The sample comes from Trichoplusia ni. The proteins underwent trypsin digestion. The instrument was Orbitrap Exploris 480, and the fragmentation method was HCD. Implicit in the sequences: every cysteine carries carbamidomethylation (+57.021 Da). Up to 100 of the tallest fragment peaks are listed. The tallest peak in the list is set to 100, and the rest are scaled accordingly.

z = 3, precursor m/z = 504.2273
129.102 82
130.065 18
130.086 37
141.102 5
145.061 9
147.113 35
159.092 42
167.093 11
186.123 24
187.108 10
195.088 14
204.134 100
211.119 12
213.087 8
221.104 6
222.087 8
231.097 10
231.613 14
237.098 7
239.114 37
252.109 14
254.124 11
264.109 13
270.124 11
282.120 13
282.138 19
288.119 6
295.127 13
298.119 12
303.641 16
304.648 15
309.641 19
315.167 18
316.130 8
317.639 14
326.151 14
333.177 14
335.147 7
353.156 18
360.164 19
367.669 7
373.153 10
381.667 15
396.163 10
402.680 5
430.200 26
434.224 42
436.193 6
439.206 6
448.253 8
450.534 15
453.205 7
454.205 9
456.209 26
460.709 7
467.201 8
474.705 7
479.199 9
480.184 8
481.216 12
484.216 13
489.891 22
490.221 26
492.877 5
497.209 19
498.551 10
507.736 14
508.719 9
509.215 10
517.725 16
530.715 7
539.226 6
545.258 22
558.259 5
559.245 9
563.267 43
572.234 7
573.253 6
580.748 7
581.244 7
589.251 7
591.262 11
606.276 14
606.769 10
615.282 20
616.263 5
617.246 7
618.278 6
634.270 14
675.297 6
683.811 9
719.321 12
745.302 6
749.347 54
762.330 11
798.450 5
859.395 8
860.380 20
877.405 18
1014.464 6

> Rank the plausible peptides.
  [Carbamyl]-THNTHQWETEGK, probable, 90%

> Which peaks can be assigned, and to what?
129.102: y1-H2O | 130.086: y1-NH3 | 145.061: b1 | 147.113: y1 | 159.092: immonium W | 167.093: y3^2 | 186.123: y2-H2O | 187.108: y2-NH3 | 204.134: y2 | 211.119: int TH-CO | 213.087: int ET-H2O | 221.104: int TH-H2O | 231.097: int ET | 239.114: int TH | 252.109: int HN | 254.124: a2 | 264.109: b2-H2O | 282.120: b2 | 282.138: y5^2 | 288.119: int TEG | 298.119: int WE-H2O | 315.167: y3-H2O | 316.130: int WE | 317.639: b5^2 | 333.177: y3 | 335.147: int HNT-H2O | 353.156: int HNT | 373.153: b6-NH3^2 | 381.667: b6^2 | 396.163: b3 | 430.200: y7-H2O^2 | 434.224: y4 | 439.206: y7^2 | 456.209: y11^3 | 474.705: b7^2 | 479.199: b4-H2O | 480.184: b4-NH3 | 481.216: int NTHQ | 497.209: b4 | 498.551: precursor-NH3^3 | 507.736: y8^2 | 530.715: b8-NH3^2 | 539.226: b8^2 | 545.258: y5-H2O | 558.259: y9^2 | 563.267: y5 | 580.748: b9-H2O^2 | 581.244: b9-NH3^2 | 606.276: y10-H2O^2 | 606.769: y10-NH3^2 | 615.282: y10^2 | 616.263: b5-H2O | 617.246: b5-NH3 | 634.270: b5 | 675.297: y11-NH3^2 | 683.811: y11^2 | 745.302: b6-NH3 | 749.347: y6 | 762.330: b6 | 859.395: y7-H2O | 860.380: y7-NH3 | 877.405: y7 | 1014.464: y8